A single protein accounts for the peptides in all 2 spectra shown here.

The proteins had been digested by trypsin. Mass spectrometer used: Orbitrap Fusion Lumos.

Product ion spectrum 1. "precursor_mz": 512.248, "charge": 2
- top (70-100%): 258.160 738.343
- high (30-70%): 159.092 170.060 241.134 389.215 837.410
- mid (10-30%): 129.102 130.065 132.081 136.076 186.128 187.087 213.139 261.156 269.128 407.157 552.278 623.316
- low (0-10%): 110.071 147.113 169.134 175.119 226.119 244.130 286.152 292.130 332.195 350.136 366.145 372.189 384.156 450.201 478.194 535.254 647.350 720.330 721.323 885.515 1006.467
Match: WVDAYGANK [near certain, 99%]
Fragment matches: y7 738.343; a2 258.160; immonium W 159.092; y8 837.410; y4 389.215; y6 623.316; y5 552.278; y2 261.156; y1-18 129.102; int(DAYG) 407.157; immonium Y 136.076; y3 332.195; y1 147.113; y2-17 244.130; b2 286.152; int(AYG) 292.130; y7-17 721.323; int(DAY) 350.136; y4-17 372.189; y5-17 535.254; y7-18 720.330

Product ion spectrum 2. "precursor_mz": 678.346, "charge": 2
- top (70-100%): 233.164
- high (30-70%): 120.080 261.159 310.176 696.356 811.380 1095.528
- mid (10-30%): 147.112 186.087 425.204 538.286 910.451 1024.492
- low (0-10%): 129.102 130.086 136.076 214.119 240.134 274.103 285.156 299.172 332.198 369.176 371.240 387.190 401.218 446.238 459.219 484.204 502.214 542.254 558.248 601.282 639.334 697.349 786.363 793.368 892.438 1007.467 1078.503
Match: FLANVDGTLDYK [near certain, 99%]
Fragment matches: a2 233.164; immonium F 120.080; y10 1095.528; y7 811.380; b2 261.159; y2 310.176; y6 696.356; y9 1024.492; y8 910.451; y3 425.204; y4 538.286; int(AN) 186.087; y1 147.112; y1-18 129.102; b3 332.198; y10-17 1078.503; immonium Y 136.076; int(LAN) 299.172; int(DGT) 274.103; y5 639.334; y7-18 793.368; y1-17 130.086; y9-17 1007.467; int(ANV) 285.156; b4 446.238; int(NV) 214.119; y8-18 892.438

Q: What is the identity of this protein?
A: 3-hydroxyacyl-CoA dehydrogenase C-terminal domain-containing protein (g.34300, A0A1B6F8H7, Cuerna arida).

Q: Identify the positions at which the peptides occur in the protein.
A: FLANVDGTLDYK (5-16), WVDAYGANK (299-307).

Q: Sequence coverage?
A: A total of 21 of 343 residues (6%).